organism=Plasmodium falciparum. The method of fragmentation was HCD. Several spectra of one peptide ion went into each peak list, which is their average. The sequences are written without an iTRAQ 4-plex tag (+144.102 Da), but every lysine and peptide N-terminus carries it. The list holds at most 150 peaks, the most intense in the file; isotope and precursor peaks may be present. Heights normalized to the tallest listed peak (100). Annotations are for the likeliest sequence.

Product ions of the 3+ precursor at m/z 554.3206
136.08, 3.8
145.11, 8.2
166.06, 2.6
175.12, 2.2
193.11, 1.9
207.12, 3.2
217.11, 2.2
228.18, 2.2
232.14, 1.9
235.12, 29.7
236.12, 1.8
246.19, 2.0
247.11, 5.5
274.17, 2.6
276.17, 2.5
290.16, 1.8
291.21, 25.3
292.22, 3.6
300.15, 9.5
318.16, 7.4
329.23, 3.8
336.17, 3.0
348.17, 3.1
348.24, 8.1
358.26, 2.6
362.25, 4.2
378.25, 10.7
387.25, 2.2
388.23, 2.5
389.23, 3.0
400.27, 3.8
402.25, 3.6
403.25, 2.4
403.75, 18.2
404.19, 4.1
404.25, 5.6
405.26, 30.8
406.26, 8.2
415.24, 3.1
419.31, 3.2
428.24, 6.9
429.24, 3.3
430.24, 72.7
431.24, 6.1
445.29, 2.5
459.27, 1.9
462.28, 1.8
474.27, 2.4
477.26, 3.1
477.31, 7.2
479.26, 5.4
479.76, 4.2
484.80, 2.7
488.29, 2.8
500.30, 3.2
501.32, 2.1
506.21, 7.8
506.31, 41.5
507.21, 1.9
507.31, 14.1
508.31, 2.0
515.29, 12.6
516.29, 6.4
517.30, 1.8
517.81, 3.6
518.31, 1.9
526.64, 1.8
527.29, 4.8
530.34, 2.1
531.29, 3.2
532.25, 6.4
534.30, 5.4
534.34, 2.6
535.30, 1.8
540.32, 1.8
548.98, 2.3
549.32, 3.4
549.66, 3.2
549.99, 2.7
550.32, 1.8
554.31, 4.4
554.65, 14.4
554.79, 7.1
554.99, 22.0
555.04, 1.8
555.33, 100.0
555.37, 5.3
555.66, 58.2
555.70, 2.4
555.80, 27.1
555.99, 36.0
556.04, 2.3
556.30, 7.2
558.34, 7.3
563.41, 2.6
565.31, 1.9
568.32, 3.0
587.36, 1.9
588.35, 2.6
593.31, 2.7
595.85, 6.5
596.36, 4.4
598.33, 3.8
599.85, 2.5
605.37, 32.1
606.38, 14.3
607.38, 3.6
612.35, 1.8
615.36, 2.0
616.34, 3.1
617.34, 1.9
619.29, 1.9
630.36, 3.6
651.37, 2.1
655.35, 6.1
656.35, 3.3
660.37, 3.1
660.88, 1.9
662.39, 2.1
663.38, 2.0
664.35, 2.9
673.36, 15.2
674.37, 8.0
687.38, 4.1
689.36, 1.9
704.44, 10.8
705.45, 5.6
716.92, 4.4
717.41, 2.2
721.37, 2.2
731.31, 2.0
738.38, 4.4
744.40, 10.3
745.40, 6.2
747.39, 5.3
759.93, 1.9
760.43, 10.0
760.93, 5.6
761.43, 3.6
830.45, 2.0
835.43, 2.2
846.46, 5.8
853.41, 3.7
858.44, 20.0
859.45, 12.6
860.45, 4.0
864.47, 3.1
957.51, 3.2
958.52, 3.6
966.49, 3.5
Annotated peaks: whole tag at 145.11; y_1 at 291.21; y_1 isotope at 292.22; b_2 at 329.23; y_2 at 348.24; y_3-H2O at 387.25; y_3-NH3 at 388.23; b_3 at 400.27; y_3 at 405.26; y_3 isotope at 406.26; y_4-H2O at 488.29; y_4 at 506.31; y_4 isotope at 507.31; y_4 2nd isotope at 508.31; b_4 at 515.29; b_4 isotope at 516.29; b_4 2nd isotope at 517.30; prec 3+ at 554.31; y_5-H2O at 587.36; y_5-NH3 at 588.35; b_5-H2O at 598.33; y_5 at 605.37; y_5 isotope at 606.38; y_5 2nd isotope at 607.38; b_5 at 616.34; b_5 isotope at 617.34; b_6-H2O at 655.35; b_6-H2O isotope at 656.35; b_6 at 673.36; b_6 isotope at 674.37; y_6 at 704.44; y_6 isotope at 705.45; b_7 at 744.40; b_7 isotope at 745.40; a_8 at 830.45; b_8 at 858.44; b_8 isotope at 859.45; b_8 2nd isotope at 860.45; b_9 at 957.51; b_9 isotope at 958.52
Top hit: AIADTGANVVVTGGK
Reliability: 99%
PTMs: only the fixed ones
Formula: C66[13C]6H125N19[15N]2O23
Intensity explained: 33%
Backbone bonds with an ion: 13 of 14
Residues the ladder does not order: A1-I2